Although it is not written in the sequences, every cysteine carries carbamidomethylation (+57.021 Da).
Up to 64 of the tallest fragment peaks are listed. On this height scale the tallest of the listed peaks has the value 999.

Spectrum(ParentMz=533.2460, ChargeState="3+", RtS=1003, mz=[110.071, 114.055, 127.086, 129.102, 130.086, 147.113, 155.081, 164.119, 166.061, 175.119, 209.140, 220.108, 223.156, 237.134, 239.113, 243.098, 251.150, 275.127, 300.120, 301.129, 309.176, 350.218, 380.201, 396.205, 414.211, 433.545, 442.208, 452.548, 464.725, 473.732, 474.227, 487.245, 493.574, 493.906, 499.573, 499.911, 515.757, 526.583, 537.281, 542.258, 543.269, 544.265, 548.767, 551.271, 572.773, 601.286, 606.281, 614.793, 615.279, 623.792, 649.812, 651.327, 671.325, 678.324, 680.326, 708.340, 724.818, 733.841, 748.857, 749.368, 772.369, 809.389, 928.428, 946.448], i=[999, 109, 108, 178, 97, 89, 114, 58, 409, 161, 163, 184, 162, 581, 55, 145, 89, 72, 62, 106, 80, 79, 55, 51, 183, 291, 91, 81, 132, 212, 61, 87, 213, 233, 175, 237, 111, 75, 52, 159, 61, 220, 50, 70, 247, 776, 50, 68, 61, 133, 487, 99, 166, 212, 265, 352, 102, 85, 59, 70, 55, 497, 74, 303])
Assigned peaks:
y1: 175.12
y6²⁺: 309.18
y10²⁺: 487.25
y11²⁺: 515.76
y12²⁺: 544.27
y13²⁺: 572.77
y14²⁺: 601.29
y15²⁺: 649.81
y15³⁺: 433.55
y16²⁺: 678.32
b1: 114.06
b2: 243.10
b3: 300.12
y8-NH3: 772.37
y17-H2O²⁺: 733.84
internal DRAA: 414.21
Candidate sequences:
* (+42.01)-AEGPGGGGPSGDRAASGR | 0.99
Modified residues: acetylation on the N-terminus
Mass error: -4.9 ppm
Intensity explained: 30%
Cleavages seen: 10 of 17
Source protein: Diacylglycerol kinase (Dgkz, A2AHJ7)
Protein positions: 2-19
Measured neutral mass: 1596.716 Da
Looks chimeric with: VHIYHHTGNNTFR/3 at m/z 532.60, with b2 237.13, b3 350.22, y4 537.28, y6 708.34, y7 809.39, y8 946.45

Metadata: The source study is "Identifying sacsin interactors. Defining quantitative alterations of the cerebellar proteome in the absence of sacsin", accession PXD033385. The study covers Homo sapiens and Mus musculus. The sample: strain: C57BL/6; material: cerebellum; genotype: wild type; extract: whole tissue lysate (8 M urea); method: Orbitrap Exploris 480. Protease used: trypsin. The technique used to fragment the peptides was HCD.